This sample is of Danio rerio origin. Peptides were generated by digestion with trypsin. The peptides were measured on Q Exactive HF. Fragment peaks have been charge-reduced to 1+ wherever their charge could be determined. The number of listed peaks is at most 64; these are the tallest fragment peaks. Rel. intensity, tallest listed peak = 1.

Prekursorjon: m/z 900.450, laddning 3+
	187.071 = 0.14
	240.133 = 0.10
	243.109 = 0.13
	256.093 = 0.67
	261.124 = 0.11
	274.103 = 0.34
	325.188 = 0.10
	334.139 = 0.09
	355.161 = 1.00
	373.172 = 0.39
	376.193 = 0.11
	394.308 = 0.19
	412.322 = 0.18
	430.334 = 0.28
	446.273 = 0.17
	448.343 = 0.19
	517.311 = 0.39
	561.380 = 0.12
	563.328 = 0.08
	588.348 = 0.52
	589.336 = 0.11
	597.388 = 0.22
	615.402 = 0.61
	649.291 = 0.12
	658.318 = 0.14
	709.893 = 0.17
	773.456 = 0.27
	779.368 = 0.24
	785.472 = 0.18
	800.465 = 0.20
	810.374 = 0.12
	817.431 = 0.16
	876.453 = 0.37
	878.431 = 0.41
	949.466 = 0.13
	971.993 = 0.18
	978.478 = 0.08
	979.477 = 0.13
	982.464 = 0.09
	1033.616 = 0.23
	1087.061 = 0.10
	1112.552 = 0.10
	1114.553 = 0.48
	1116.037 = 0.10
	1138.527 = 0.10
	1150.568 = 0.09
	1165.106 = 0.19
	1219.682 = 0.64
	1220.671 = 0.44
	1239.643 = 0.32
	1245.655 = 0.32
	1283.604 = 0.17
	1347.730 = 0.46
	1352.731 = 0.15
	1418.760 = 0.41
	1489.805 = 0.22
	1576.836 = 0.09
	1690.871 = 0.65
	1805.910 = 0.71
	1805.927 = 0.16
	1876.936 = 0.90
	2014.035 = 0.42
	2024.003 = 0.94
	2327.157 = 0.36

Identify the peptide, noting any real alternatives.
DASVVGFFADGGSAAQGEFLK[Carbamidomethyl]AASALR
Confidence in the match: highly likely

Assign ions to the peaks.
b4-H2O (355.161); y20 (2024.003); y19 (1876.936); y18 (1805.910); b3-H2O (256.093); y17 (1690.871); y11 (1219.682); y6 (588.348); y22^2 (1114.553); y12 (1347.730); y13 (1418.760); y5 (517.311); b4 (373.172); y23 (2327.157); b3 (274.103); y7 (773.456); y9 (1033.616); y14 (1489.805); y13^2 (709.893); y4 (446.273); y16^2 (817.431); b7-H2O (658.318); b2 (187.071); int FAD (334.139); y15 (1576.836)

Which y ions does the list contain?
y4, y5, y6, y7, y9, y11, y12, y13, y14, y15, y16, y17, y18, y19, y20, y22 and y23.

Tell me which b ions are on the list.
b2, b3 and b4.